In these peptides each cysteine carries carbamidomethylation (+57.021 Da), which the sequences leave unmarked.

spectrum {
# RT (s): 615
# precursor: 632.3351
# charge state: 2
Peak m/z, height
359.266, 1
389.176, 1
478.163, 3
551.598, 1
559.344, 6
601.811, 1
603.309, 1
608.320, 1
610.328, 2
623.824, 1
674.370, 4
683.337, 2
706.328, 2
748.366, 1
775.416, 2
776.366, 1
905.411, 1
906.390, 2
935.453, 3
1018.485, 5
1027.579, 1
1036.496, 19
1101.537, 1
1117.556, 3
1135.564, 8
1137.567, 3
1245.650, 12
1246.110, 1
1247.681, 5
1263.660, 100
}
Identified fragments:
359.266  y3
559.344  y5
674.370  y6
775.416  y7
935.453  y8
1036.496  y9
1135.564  y10
776.366  b7
905.411  b8
1018.485  b9
1117.556  b10
748.366  a7
623.824  parent-17^2
1263.660  parent
478.163  int. TCTN[+0.9840]
Leading candidate: KVTCTN[+0.9840]AELVK - 99%
Elemental formula: C53H94N14O19S
Explained intensity: 82%
Backbone bonds with an ion: 10 of 10
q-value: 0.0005
Source protein: Complement C5 (C5, P01031)
Organism: Homo sapiens
Order not shown by the fragments: none

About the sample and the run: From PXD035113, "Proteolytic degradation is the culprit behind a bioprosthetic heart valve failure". Derived from Homo sapiens. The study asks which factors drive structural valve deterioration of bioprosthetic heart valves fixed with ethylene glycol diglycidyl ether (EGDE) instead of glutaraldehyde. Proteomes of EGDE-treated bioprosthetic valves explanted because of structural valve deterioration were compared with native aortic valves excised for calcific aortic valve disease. The proteins underwent trypsin digestion. Which instrument? maXis.